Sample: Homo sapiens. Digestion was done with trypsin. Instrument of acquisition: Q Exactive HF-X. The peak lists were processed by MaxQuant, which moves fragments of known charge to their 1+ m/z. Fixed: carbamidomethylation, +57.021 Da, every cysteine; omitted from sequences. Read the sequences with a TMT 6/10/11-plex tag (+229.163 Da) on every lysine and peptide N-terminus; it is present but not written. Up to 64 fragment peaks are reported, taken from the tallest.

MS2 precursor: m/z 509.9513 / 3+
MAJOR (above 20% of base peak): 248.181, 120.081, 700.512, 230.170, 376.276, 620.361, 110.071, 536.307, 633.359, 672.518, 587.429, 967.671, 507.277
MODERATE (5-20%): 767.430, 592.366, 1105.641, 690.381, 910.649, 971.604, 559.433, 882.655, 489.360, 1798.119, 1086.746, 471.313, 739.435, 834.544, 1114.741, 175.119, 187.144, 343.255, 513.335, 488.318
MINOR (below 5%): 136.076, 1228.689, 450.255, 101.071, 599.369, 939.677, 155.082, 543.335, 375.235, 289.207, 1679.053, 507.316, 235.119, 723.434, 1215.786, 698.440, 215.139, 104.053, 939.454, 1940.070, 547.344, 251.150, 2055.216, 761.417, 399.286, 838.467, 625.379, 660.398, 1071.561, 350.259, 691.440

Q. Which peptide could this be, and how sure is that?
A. GYGLFAGPCK
How sure: 99%

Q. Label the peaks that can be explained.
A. immonium F (120.08) | cleaved tag (230.17) | y1 (376.28) | b4 (620.36) | y2 (536.31) | y3 (633.36) | b3 (507.28) | b5 (767.43) | a4 (592.37) | y4 (690.38) | a5 (739.44) | immonium Y (136.08) | b2 (450.26) | y5 (761.42) | b6 (838.47)

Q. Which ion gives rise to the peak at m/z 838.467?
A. At m/z 838.467: b6, corresponding to the first 6 residues (GYGLFA), charge 1+.